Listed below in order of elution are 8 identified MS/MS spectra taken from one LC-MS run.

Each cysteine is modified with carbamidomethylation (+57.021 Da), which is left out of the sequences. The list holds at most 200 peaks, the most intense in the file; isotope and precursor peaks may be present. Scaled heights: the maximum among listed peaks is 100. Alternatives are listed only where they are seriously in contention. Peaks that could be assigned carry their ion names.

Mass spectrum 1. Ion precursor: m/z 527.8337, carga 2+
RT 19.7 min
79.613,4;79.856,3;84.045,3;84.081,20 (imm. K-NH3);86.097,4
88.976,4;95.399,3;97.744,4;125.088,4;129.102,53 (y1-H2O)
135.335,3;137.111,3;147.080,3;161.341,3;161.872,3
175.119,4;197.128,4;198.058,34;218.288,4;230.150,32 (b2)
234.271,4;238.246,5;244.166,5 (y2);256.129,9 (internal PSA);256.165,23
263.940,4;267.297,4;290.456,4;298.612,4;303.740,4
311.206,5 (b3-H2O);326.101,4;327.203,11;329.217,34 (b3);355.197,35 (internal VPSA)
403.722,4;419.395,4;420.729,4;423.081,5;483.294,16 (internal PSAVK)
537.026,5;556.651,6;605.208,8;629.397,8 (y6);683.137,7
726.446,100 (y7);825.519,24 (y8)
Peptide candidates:
  TKVPSAVKPK - high, 90%
Matched intensity: 63%
Bonds covered: 4 of 9
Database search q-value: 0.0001
Source protein: Linker histone H1 (G4LZC4)
Protein positions: 113-122
Precursor neutral mass: 1053.653 Da

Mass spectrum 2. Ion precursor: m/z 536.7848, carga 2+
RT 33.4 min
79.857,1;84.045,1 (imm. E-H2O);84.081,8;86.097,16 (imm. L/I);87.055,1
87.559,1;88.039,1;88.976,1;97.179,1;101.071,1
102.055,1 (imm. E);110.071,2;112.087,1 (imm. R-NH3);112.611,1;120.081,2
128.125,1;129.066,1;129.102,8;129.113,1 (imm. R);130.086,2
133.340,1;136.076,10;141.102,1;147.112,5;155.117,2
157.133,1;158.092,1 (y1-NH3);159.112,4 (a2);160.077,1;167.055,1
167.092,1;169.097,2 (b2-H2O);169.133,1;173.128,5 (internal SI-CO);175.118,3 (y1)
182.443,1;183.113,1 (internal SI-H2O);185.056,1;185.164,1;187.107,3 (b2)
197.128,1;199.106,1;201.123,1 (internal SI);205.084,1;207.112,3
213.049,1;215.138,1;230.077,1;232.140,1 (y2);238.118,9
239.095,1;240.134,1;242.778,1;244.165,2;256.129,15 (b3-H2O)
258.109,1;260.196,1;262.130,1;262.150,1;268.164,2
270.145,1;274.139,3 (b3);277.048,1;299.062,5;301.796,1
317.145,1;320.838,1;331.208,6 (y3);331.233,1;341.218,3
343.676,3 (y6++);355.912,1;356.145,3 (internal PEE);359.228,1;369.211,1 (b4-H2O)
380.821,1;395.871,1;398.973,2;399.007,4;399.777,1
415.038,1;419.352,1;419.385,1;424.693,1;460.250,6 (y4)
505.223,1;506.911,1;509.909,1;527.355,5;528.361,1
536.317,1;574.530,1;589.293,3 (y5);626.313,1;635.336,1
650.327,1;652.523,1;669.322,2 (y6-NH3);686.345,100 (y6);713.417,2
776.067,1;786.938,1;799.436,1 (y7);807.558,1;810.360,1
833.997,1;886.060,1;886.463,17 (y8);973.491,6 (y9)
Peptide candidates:
  VSSIPEEVGR - very high, 99%
Matched intensity: 62%
Bonds covered: 9 of 9
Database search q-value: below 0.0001
Source protein: Spectrin beta chain (A0A3Q0KNV9)
Protein positions: 1835-1844
Precursor neutral mass: 1071.555 Da

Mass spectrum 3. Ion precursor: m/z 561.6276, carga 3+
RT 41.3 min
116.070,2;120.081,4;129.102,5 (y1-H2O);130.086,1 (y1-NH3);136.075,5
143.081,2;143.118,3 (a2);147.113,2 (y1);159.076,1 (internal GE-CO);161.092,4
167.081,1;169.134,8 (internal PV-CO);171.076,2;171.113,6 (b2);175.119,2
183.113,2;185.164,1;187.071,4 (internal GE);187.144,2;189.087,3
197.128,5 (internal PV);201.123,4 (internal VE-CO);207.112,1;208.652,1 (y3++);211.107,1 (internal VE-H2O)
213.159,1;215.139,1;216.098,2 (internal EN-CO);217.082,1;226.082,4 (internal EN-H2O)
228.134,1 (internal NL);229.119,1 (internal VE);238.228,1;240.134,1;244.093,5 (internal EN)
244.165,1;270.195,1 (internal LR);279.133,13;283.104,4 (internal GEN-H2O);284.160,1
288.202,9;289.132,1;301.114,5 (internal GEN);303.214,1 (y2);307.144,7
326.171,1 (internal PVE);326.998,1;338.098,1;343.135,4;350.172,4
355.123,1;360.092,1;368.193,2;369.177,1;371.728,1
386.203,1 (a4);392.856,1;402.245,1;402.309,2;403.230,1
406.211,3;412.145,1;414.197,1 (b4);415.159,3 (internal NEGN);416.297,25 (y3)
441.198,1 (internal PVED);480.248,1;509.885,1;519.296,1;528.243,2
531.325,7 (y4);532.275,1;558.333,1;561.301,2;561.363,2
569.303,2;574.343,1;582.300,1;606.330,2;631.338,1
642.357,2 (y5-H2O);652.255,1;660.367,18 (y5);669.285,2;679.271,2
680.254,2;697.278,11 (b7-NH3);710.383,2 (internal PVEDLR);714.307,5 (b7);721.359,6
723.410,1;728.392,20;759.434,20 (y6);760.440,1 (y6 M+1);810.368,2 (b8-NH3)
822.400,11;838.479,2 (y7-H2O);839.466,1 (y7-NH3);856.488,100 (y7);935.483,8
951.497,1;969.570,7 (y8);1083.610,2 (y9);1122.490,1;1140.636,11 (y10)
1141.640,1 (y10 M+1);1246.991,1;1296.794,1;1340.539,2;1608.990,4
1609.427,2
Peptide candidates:
  LGENEGNLPVEDLRK - very high, 99%
Matched intensity: 63%
Bonds covered: 12 of 14
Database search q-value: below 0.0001
Precursor neutral mass: 1681.861 Da
Probably mixed in: STLTDSLVCK (2+, m/z 562.29): b2 189.087, y2 307.144, y3 406.211, y4 519.296, y5 606.330, y6 721.359, y7 822.400, y8 935.483

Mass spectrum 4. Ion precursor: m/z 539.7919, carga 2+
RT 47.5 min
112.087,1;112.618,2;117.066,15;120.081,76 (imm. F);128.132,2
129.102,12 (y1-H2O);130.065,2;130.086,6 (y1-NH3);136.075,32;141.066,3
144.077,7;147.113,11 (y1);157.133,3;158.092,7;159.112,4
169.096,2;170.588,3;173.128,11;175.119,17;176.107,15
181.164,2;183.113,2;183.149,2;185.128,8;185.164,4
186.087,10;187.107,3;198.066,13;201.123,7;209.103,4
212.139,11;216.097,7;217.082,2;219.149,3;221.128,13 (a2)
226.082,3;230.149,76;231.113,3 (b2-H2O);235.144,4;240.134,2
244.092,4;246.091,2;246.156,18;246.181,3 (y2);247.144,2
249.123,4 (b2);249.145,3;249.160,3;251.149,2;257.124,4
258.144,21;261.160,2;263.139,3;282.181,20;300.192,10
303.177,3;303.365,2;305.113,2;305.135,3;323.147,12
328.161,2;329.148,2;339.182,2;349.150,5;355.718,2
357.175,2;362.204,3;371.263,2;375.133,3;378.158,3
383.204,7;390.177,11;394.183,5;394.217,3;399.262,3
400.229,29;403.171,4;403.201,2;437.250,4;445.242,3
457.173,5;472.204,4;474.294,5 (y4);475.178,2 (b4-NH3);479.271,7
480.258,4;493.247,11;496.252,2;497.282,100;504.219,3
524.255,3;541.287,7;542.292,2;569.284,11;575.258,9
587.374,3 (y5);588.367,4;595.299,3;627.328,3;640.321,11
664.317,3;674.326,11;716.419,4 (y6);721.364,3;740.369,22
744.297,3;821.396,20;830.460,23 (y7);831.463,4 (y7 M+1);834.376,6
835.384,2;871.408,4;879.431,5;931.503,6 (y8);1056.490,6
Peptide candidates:
  FTNELDIVK - very high, 99%
Matched intensity: 18%
Bonds covered: 7 of 8
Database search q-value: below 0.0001
Source protein: Putative rab15, 13, 10, 1, 35, 5, and (A0A3Q0KV92)
Protein positions: 58-66
Precursor neutral mass: 1077.569 Da
Probably mixed in: VSLVYGQMNEPPGAR (3+, m/z 539.94): y1 175.119, b2 187.107, y2 246.156, b3 300.192, y3 303.177, b4 399.262, y4 400.229, y5 497.282, y7 740.369, y8 871.408, y10 1056.490

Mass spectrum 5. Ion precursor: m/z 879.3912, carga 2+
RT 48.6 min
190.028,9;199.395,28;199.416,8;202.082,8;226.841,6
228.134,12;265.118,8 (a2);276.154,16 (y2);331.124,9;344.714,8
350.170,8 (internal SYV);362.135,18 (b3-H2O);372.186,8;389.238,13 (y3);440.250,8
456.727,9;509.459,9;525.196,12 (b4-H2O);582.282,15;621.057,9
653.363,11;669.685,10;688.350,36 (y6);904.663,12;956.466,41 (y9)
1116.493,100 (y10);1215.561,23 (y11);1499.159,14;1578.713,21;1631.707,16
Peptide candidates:
  EYSYVCGPNPSDLEK - high, 90%
Matched intensity: 54%
Bonds covered: 6 of 14
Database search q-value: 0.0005
Source protein: protein O-GlcNAcase (G4LUF3)
Protein positions: 470-484
Precursor neutral mass: 1756.768 Da

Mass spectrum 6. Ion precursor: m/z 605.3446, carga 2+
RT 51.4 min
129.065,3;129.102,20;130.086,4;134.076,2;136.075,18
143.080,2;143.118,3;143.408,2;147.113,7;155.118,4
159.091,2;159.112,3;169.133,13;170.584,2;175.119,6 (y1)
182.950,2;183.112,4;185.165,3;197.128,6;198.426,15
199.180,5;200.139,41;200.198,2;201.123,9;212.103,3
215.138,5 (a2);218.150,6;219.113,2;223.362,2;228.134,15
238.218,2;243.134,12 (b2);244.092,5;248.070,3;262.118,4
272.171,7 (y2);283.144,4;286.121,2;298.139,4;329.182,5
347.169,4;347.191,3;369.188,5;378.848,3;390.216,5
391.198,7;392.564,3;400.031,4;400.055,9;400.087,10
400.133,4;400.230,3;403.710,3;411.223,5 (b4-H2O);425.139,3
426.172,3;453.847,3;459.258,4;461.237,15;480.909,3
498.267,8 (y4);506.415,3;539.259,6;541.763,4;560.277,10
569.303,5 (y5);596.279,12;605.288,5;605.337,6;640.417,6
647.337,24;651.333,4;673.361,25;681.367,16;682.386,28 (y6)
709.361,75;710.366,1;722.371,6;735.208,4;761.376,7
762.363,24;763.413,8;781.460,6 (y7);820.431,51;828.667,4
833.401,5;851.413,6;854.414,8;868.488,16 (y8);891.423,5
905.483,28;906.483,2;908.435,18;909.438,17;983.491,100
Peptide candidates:
  ELVSVLAPEPR - high, 90%
Matched intensity: 11%
Bonds covered: 8 of 10
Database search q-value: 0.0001
Precursor neutral mass: 1208.675 Da
Probably mixed in: GGSSHLGLPVFNSVNEAK (3+, m/z 604.98): y1 147.113, y2 218.150, y3 347.191, b5 426.172, y4 461.237, b6 539.259, b7 596.279, y6 647.337, b8 709.361, y7 761.376, b10 905.483

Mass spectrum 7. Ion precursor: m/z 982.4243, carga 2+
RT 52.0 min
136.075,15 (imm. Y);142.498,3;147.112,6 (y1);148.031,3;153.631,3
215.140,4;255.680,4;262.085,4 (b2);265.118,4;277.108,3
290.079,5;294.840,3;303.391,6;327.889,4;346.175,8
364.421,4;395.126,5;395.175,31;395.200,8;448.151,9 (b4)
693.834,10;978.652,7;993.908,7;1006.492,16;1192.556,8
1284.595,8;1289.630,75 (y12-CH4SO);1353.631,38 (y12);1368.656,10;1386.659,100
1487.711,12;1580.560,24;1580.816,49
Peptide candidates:
  TCEGYPGSM(ox)NYLELDAK - high, 90%
Matched intensity: 30%
Bonds covered: 4 of 16
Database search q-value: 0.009
Source protein: Alpha-galactosidase (NAGAL, G4VLE3)
Protein positions: 107-123
Precursor neutral mass: 1962.834 Da
Probably mixed in: VTYITPPGEGFQPTETAR (2+, m/z 982.49): y9 1006.492, y11 1192.556, y13 1386.659, y14 1487.711

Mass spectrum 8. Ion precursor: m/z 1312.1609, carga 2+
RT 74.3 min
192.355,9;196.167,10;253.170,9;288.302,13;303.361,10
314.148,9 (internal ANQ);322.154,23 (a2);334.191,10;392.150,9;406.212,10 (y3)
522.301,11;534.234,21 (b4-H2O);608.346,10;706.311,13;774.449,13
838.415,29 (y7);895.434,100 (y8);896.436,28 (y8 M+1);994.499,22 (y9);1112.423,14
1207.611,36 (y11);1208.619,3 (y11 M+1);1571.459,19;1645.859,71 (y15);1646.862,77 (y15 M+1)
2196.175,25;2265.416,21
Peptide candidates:
  WYTTIANQPEVLNVVGPSTFCVK - high, 90%
Matched intensity: 69%
Bonds covered: 6 of 22
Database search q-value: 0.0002
Source protein: Elongation factor 1-gamma, putative (G4LXB1)
Protein positions: 185-207
Precursor neutral mass: 2622.307 Da

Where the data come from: Species of origin: Schistosoma mansoni. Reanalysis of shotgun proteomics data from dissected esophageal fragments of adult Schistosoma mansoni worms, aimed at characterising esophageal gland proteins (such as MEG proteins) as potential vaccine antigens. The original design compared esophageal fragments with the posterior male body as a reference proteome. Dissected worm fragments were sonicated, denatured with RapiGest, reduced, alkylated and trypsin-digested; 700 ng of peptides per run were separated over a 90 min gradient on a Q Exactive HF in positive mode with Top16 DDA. Sample conditions: material: esophageal fragment of adult worm; time: adult, 45 days after mouse infection. Cleavage enzyme: trypsin. MS/MS acquired on Q Exactive HF.